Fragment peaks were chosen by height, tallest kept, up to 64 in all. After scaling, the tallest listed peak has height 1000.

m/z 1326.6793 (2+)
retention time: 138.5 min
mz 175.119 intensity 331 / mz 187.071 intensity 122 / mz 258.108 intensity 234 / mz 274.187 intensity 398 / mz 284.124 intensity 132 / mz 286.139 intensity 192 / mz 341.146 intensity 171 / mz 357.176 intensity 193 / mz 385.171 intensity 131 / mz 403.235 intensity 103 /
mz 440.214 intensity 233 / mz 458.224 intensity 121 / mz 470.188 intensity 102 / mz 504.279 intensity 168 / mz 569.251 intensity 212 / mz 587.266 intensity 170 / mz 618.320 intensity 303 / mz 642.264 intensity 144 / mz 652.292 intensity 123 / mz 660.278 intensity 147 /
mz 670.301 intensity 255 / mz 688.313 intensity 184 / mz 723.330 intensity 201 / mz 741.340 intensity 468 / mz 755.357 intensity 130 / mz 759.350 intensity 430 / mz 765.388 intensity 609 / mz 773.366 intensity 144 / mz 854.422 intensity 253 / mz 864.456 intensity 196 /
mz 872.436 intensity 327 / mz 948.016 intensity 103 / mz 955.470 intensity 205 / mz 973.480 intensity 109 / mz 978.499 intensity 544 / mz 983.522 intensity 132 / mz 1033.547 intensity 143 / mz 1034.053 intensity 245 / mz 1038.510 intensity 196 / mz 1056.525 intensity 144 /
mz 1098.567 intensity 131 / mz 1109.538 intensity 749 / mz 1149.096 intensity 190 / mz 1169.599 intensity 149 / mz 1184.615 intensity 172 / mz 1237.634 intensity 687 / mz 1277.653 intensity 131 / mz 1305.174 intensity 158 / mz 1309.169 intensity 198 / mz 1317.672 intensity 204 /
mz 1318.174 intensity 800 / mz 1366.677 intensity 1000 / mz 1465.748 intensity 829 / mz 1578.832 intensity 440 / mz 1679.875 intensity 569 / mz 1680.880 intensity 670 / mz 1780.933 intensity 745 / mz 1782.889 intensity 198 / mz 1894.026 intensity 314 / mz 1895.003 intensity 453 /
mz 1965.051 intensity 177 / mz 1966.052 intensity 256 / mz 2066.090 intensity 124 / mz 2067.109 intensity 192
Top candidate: VGEATETALTTLVEKMNVFNTEVR
How sure: 0.99
Chemical formula: C114H190N30O40S
Theoretical neutral mass: 2651.3476 Da
Explained intensity: 80%
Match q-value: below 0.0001
From protein: Sarcoplasmic/endoplasmic reticulum calcium ATPase 1 (Atp2a1, Q8R429)
Observed mass: 2651.344 Da
What each peak is:
1366.677	y11
1465.748	y12
1318.174	p-NH3²⁺
1109.538	y9
1780.933	y15
1237.634	y10
1680.880	y14+i
765.388	y6
1679.875	y14
978.499	y8
741.340	b8-H2O
1578.832	y13
759.350	b8
274.187	y2
175.119	y1
872.436	b9
1894.026	y16
618.320	y5
1966.052	y17+i
670.301	b7-H2O
854.422	b9-H2O
1034.053	y18²⁺+i
258.108	internal-GEA
440.214	b5-H2O
569.251	b6-H2O
955.470	b10-H2O
1317.672	p-H2O²⁺
864.456	y7
357.176	b4
2067.109	y18+i
286.139	b3
688.313	b7
1965.051	y17
587.266	b6
504.279	y4
1169.599	b12-H2O
1056.525	b11-H2O
1033.547	y18²⁺
2066.090	y18
187.071	internal-GE
458.224	b5
973.480	b10

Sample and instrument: Biological source: Mus musculus. The sample: genotype: wild type; material: skeletal muscle; extract: integral membrane fraction (carbonate-extracted); time: adult. Protease for the digest: trypsin.